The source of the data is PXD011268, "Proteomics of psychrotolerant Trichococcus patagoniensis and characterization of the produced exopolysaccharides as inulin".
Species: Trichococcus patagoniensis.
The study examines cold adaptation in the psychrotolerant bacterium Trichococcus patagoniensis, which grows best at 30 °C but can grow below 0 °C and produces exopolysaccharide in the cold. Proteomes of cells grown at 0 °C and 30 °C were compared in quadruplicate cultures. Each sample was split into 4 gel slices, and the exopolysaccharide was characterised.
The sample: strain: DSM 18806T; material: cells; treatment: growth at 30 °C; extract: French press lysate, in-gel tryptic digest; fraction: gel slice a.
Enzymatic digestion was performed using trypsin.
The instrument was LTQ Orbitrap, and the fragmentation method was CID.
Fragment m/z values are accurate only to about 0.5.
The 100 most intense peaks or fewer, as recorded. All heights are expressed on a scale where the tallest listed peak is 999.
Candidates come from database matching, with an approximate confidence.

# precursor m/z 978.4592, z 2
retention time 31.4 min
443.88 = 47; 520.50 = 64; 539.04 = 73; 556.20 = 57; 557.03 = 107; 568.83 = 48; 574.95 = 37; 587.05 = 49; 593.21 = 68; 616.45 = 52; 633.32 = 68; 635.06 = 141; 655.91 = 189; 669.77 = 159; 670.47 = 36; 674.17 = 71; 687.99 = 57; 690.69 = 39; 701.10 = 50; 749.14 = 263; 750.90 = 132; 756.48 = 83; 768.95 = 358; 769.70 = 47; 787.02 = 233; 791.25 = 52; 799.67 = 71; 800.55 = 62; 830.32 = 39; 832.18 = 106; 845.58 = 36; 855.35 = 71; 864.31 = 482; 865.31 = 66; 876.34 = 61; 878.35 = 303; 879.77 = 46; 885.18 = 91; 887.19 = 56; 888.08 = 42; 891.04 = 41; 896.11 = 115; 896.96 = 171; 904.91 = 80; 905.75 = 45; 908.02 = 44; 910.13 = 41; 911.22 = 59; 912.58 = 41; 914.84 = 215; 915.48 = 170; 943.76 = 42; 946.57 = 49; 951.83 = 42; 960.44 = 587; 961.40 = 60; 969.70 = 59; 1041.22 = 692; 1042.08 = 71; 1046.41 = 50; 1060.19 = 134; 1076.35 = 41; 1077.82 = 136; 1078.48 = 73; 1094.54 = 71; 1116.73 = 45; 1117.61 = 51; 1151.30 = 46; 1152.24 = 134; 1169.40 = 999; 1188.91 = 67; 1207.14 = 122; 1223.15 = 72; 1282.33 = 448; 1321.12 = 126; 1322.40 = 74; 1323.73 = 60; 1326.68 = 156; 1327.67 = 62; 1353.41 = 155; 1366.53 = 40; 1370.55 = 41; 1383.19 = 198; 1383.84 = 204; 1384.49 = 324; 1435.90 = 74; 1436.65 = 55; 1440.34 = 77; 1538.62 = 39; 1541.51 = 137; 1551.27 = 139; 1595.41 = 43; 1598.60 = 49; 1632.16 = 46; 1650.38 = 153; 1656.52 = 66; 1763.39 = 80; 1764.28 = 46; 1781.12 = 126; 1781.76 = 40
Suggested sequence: VSIDTSAIQYENDDVMR
Chance of being right: 0.99
Alternatives: nothing close
Explained intensity: 39%; Observed mass: 1954.904 Da; Order taken from the database: V1-S2
Ion assignments: [(1169.40, "y9"), (1041.22, "y8"), (1282.33, "y10"), (878.35, "y7"), (749.14, "y6"), (787.02, "b8"), (915.48, "b9"), (1353.41, "y11"), (1650.38, "b15"), (635.06, "y5"), (1551.27, "b14"), (1541.51, "y13"), (1060.19, "b10-18"), (1152.24, "y9-17"), (885.18, "y15(2+)"), (1440.34, "y12"), (1078.48, "b10"), (1042.08, "y8 13C"), (674.17, "b7"), (1656.52, "y14"), (1151.30, "y9-18"), (1781.76, "b16")]